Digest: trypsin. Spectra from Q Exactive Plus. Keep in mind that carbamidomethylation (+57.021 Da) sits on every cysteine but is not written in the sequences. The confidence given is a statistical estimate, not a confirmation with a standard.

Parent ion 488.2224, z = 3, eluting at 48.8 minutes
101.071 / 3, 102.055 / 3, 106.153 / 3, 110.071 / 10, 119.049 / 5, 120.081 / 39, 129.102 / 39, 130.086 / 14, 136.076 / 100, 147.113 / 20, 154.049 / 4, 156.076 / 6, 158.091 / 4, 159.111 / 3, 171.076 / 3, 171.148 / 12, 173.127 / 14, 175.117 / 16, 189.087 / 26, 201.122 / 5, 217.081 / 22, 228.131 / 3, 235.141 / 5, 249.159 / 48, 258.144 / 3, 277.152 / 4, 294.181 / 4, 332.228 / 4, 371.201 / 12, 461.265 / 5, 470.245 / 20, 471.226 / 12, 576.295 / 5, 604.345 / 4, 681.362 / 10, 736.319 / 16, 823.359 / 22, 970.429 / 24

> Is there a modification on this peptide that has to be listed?
No reportable modification.

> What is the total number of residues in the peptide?
Its length is 12 residues.

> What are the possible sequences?
YISEFSCDEGKK
Confidence in the match: firm

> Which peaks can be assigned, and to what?
147.113 [y1 +K], 332.228 [y3 +GK], 461.265 [y4 +E], 576.295 [y5 +D], 736.319 [y6 +C], 823.359 [y7 +S], 970.429 [y8 +F], 277.152 [b2 +YI], 129.102 [y1-H2O], 130.086 [y1-NH3], 249.159 [a2], 173.127 [int(IS-CO)], 189.087 [int(SE-CO)], 201.122 [int(IS)], 217.081 [int(SE)], 102.055 [immonium E], 120.081 [immonium F], 136.076 [immonium Y]